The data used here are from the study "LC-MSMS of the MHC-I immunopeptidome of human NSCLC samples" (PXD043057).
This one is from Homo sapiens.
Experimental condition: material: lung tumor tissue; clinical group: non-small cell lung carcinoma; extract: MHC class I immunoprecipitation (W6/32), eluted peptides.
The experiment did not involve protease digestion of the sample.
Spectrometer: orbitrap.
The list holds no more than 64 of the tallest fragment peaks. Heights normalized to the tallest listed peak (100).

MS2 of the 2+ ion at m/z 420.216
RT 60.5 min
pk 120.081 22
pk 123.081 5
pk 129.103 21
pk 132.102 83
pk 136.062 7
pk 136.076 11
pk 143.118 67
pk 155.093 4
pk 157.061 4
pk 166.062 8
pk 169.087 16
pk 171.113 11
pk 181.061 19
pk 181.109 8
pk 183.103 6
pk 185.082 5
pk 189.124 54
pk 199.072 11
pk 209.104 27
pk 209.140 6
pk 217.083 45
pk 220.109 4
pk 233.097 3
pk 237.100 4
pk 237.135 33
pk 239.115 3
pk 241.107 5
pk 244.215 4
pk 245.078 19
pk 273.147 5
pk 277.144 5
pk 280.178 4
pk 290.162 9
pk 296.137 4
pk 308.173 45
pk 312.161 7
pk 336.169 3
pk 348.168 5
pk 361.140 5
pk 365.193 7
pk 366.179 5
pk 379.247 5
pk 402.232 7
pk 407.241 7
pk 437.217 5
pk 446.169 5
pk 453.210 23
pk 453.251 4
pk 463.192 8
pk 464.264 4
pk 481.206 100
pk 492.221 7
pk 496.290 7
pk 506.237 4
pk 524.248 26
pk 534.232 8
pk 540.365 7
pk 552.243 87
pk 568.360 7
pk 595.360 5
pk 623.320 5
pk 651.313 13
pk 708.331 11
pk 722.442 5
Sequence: DEVHAVGL
Chance of being right: 0.99
Share of listed intensity explained: 67%; Bond coverage: 6 of 7; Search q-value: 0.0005; Measured neutral mass: 838.417 Da; Stretches of unproven order: D1-E2
Peak assignments:
b4 481.206
b5 552.243
y1 132.102
y2 189.124
VHA internal 308.173
a2 217.083
VH internal 237.135
HA internal 209.104
a5 524.248
a4 453.210
b2 245.078
b6 651.313
y2-H2O 171.113
b7 708.331
HA-CO internal 181.109
b4-H2O 463.192
b5-H2O 534.232
y5 496.290
VHAV internal 407.241
HAVG internal 365.193
VH-CO internal 209.140
a6 623.320
EVH internal 366.179
y6 595.360
b4++ 241.107
EVHA internal 437.217
EVH-H2O internal 348.168